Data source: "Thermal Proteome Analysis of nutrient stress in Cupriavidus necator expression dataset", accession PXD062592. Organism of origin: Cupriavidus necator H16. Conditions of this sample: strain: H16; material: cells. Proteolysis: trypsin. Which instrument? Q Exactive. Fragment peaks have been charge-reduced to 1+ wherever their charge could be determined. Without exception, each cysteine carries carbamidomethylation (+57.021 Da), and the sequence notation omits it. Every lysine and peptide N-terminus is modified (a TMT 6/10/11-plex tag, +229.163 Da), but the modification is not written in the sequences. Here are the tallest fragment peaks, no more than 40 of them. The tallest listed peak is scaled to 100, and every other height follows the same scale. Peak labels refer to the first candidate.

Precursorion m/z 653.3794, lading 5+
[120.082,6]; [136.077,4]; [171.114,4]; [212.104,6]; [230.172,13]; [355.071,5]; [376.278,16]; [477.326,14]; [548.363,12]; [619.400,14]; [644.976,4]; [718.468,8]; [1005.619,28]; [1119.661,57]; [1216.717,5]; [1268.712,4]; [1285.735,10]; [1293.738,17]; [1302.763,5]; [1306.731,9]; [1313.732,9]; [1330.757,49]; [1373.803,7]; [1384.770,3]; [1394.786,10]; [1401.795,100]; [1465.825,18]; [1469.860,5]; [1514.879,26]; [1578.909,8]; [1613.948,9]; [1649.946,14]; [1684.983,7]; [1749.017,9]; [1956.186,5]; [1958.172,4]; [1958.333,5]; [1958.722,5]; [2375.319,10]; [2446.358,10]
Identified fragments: none
Peptide call: no confident match
Neutral mass: 3261.861 Da